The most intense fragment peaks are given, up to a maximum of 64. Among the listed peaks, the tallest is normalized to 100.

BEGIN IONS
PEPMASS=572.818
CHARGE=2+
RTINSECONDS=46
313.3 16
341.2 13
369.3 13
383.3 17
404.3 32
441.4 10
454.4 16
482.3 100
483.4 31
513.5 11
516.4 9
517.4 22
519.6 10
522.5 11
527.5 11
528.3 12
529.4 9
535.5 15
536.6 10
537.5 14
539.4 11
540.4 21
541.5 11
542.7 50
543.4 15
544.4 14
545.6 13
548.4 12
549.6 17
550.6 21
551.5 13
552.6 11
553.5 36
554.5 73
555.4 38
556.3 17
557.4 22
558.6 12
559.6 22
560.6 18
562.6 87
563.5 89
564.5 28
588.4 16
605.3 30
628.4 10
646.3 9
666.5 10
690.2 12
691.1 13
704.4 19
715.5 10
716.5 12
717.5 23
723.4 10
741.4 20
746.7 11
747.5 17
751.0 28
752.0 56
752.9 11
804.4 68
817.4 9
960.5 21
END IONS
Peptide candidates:
1) LAGVSEALGATR | high, 99%
Molecular formula: C48H85N15O17
Calculated mass: 1143.6248 Da
Explained intensity: 26%
Neutral mass: 1143.621 Da
Order taken from the database: G3-V4, G9-R12
Annotated peaks: a_4 = 313.3, b_4 = 341.2, y_4 = 404.3, y_11^2 = 516.4, y_5 = 517.4, b_6-18 = 539.4, b_6 = 557.4, p-18^2 = 563.5, y_6 = 588.4, b_7 = 628.4, y_7 = 717.5, b_8-18 = 723.4, b_8 = 741.4, y_8 = 804.4, y_10 = 960.5

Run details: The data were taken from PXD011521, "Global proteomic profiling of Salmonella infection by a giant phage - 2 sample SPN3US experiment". The proteins underwent trypsin digestion. Instrument for these spectra: LTQ Orbitrap Velos. Fragment m/z values are accurate only to about 0.5.